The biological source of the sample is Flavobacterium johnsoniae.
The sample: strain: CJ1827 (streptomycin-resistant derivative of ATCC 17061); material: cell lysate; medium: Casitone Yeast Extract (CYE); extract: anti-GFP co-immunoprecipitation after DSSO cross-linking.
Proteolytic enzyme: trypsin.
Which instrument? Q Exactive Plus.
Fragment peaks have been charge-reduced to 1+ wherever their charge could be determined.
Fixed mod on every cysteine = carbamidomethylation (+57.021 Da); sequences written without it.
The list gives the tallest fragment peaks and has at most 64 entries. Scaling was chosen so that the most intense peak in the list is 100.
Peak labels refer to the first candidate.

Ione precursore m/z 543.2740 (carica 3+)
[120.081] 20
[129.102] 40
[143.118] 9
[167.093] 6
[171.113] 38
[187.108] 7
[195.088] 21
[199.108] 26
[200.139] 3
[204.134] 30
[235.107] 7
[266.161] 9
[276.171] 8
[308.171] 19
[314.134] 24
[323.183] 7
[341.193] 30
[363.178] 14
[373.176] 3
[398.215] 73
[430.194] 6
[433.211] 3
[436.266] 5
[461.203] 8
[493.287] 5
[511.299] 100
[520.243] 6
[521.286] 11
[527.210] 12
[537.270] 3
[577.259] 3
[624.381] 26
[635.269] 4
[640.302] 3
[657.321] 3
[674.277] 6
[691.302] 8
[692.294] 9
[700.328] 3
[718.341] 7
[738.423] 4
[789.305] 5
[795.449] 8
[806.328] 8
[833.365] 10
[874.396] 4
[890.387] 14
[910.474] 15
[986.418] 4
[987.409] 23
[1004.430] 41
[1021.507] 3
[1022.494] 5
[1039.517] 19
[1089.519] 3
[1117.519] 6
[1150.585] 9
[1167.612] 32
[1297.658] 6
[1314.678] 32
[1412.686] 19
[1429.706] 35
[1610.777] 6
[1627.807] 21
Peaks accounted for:
| m/z | ion |
|---|---|
| 129.102 | y1-H2O |
| 493.287 | y4-H2O |
| 511.299 | y4 |
| 537.270 | precursor-H2O+++ |
| 657.321 | y10++ |
| 1089.519 | a9 |
| 1117.519 | b9 |
| 1627.807 | precursor |
Candidate: GEKWKTEEENHIK, possible, 60%
Observed mass: 1626.800 Da